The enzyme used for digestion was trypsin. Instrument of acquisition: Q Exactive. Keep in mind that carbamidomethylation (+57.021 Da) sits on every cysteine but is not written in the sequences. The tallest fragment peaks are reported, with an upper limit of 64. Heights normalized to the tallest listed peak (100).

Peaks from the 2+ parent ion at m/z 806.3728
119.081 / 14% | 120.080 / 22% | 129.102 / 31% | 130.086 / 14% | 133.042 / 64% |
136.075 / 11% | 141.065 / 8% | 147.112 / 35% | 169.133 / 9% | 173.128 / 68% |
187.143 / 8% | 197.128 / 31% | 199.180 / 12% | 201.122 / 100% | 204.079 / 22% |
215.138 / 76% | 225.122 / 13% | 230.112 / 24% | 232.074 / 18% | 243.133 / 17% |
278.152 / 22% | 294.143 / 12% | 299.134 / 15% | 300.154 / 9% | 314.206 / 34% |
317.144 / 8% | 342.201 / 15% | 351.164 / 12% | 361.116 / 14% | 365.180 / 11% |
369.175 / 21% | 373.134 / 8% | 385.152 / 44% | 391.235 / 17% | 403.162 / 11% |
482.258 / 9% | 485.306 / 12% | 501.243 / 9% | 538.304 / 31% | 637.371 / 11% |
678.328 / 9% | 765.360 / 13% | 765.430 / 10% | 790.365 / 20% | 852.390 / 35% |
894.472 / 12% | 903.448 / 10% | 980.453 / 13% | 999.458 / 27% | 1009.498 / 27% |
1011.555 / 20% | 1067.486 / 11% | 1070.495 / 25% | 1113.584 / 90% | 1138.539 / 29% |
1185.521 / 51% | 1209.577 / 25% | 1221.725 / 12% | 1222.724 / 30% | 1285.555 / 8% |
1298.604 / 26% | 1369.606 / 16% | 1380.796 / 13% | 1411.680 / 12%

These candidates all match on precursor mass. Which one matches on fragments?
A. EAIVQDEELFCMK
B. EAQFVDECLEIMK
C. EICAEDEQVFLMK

The answer is C. Matching the b and y ions to the spectrum gives 3 for A, 4 for B and 13 for C.

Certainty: 0.99
Peak assignments: {"120.080": "immonium F", "129.102": "y1-18", "130.086": "y1-17", "133.042": "immonium C(cam)", "147.112": "y1", "215.138": "a2", "225.122": "b2-18", "243.133": "b2", "278.152": "y2", "361.116": "int CAE", "373.134": "int DEQ", "385.152": "b3-18", "391.235": "y3", "403.162": "b3", "538.304": "y4", "637.371": "y5", "765.430": "y6", "894.472": "y7", "1009.498": "y8", "1138.539": "y9", "1209.577": "y10", "1369.606": "y11"}
Another precursor seems to contribute: TVILDAFSSSSEEVK [z=2] - b2 201.122, b3 314.206, y6 678.328, y7 765.360, y8 852.390, y9 999.458, y10 1070.495, y11 1185.521, y12 1298.604, y13 1411.680